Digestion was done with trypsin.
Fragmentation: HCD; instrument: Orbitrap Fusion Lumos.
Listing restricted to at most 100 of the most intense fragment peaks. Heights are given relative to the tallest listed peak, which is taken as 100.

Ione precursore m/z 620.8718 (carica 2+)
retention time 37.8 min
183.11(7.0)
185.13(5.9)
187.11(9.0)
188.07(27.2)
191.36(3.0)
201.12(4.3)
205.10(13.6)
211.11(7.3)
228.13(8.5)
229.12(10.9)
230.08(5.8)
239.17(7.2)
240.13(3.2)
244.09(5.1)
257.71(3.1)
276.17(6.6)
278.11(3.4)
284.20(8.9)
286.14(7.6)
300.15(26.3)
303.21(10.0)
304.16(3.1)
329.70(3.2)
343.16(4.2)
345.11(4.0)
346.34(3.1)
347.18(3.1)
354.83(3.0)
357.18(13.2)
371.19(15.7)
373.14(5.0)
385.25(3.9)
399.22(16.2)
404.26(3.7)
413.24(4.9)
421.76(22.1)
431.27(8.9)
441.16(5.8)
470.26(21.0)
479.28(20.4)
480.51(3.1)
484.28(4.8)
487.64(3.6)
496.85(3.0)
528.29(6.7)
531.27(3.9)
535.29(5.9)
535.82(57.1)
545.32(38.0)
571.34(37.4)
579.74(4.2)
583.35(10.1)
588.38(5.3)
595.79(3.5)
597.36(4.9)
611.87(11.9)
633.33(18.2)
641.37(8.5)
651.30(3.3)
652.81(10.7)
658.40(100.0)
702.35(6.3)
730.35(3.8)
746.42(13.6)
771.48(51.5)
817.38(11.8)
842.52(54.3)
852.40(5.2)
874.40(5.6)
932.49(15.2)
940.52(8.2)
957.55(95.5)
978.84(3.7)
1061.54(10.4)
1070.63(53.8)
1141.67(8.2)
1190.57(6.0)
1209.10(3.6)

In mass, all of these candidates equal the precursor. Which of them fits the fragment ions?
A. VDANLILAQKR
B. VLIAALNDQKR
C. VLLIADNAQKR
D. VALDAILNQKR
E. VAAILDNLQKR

VALDAILNQKR, labeled D. Matched b and y ions per candidate: 5 for A, 4 for B, 4 for C, 18 for D and 9 for E.

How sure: 0.99
Fragment assignments: y5 at 658.40 | y8 at 957.55 | y9^2+ at 535.82 | y7 at 842.52 | y9 at 1070.63 | y6 at 771.48 | y4 at 545.32 | y10^2+ at 571.34 | int(ALD) at 300.15 | y7^2+ at 421.76 | b5 at 470.26 | y8^2+ at 479.28 | b4 at 399.22 | int(ALDA) at 371.19 | p-H2O^2+ at 611.87 | int(LD) at 229.12 | b6 at 583.35 | y2 at 303.21 | y3 at 431.27 | b3 at 284.20 | int(LN) at 228.13 | y5-NH3 at 641.37 | y10 at 1141.67 | y8-NH3 at 940.52 | y4-NH3 at 528.29 | int(AL) at 185.13 | int(LDAI) at 413.24 | int(LD-CO) at 201.12 | y5^2+ at 329.70